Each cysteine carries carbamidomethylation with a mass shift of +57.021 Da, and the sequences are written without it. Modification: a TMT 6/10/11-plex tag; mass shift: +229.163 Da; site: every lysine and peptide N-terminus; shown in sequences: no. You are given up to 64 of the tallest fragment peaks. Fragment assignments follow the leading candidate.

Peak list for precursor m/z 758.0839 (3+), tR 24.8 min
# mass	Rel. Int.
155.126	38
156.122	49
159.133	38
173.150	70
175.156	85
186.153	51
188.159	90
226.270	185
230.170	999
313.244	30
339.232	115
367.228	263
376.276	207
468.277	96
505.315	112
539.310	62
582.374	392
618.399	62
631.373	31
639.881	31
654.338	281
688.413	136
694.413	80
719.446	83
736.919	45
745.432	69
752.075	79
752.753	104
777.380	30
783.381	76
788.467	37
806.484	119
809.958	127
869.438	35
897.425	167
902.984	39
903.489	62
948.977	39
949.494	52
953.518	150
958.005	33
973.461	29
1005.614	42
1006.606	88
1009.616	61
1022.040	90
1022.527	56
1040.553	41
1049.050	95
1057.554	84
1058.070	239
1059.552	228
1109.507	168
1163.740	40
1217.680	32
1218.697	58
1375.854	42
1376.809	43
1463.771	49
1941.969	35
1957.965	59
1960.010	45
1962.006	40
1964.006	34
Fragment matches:
230.17 → tag ion
339.23 → a(1)
367.23 → b(1)
376.28 → y(1)
468.28 → b(2)
505.32 → y(2)
539.31 → b(3)
582.37 → y(6)++
618.40 → y(3)
631.37 → y(7)-NH3++
639.88 → y(7)++
654.34 → b(4)
688.41 → y(8)++
719.45 → y(4)
736.92 → y(9)-NH3++
745.43 → y(9)++
752.08 → precursor-H2O+++
783.38 → b(5)
788.47 → y(5)-H2O
806.48 → y(5)
809.96 → y(10)++
897.43 → b(6)
902.98 → y(12)++
903.49 → y(12)++ M+1
948.98 → b(13)++
953.52 → y(13)++
1109.51 → b(8)
1163.74 → y(6)
Rank 1: HTADENPDKSTLEK
Match confidence: 0.99
Mods: only the fixed ones | Formula: C89[13C]12H165N22[15N]3O33 | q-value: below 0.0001 | From protein: Protein ECT2 (ECT2, Q9H8V3)

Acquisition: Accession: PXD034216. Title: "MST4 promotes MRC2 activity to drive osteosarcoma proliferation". Sample: Homo sapiens. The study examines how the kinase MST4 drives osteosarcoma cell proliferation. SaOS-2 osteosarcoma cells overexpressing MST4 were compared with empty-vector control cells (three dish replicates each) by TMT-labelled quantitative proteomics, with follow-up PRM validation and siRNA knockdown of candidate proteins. Recorded for this sample: strain: SaOS-2; material: osteosarcoma cells; tmt mix: MST4 overexpression and empty vector control, three replicates each. Protein digestion was performed with trypsin. MS instrument: Orbitrap Fusion | fragmentation: HCD.